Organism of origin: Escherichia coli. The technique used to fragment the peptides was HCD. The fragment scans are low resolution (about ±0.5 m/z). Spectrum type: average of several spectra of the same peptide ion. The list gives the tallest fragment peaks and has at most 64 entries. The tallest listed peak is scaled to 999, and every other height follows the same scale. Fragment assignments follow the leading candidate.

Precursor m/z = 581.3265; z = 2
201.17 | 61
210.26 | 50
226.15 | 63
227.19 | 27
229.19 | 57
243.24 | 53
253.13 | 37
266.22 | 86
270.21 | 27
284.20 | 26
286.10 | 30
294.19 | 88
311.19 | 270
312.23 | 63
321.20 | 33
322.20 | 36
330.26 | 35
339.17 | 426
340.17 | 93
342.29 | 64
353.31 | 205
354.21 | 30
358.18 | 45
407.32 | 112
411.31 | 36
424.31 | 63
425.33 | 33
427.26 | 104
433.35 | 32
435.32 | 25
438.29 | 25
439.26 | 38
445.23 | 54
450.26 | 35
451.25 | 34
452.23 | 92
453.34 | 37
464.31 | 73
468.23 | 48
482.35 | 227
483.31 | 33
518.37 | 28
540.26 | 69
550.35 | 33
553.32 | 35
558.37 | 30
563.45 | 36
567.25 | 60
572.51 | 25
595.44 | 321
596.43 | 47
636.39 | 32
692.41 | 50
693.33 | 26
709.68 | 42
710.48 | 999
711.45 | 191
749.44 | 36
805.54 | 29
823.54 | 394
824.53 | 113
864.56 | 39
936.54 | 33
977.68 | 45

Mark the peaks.
266.22 y2 +L[+6.0201]K; 353.31 y3 +S; 482.35 y4 +E; 595.44 y5 +I; 710.48 y6 +D; 823.54 y7 +L; 936.54 y8 +L; 226.15 b2 +Q[-17.0265]N; 339.17 b3 +L; 452.23 b4 +L; 567.25 b5 +D; 464.31 y4-H2O; 692.41 y6-H2O; 805.54 y7-H2O; 321.20 b3-H2O; 322.20 b3-NH3; 435.32 b4-NH3; 550.35 b5-NH3; 311.19 a3; 424.31 a4; 354.21 y3 M+1; 453.34 b4 M+1; 483.31 y4 M+1; 596.43 y5 M+1; 711.45 y6 M+1; 824.53 y7 M+1

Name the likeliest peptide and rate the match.
Q[-17.0265]NLLDIESL[+6.0201]K
Probability: 99%

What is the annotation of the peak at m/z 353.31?
The peak at m/z 353.31 is y3: the last 3 residues (SLK), charge 1+.